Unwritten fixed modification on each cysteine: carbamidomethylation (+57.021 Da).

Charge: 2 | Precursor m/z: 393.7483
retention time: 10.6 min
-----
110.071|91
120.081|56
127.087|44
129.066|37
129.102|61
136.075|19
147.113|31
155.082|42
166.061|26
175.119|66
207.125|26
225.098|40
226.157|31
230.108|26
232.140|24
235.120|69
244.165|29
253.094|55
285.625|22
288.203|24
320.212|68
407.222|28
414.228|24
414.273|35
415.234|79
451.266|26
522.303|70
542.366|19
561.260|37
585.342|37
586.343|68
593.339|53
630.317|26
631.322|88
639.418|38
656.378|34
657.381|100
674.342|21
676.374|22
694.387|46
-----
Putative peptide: FPKPVAK
Estimated probability: 0.90
Close rivals: -
Modified residues: none
Elemental formula: C39H63N9O8
Precursor error: +2.7 ppm
Protein: Chromosome 23 C6orf132 homolog (C23H6orf132, A0A3Q1LLX1)
Position in protein: 614-620
Taxon: Bos taurus
Neutral mass: 785.482 Da
Order not fixed by the main ion series: P4-A6
Fragment matches: Imm-F (120.081) | y_1-H2O (129.102) | y_1 (147.113) | y_6²⁺ (320.212) | y_4 (414.273) | y_5 (542.366) | y_6 (639.418)
Further peaks fit a co-eluting peptide: DHPHTAAYLR (3+, m/z 394.20): y_1 (175.119) | b_2 (253.094) | y_2 (288.203) | y_3 (451.266) | y_4 (522.303) | y_5 (593.339) | y_6 (694.387)

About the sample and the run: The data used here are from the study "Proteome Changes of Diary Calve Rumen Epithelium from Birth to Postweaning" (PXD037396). Sample source (organism): Bos taurus. Digestion: trypsin. Spectra from Q Exactive HF, fragmentation method HCD.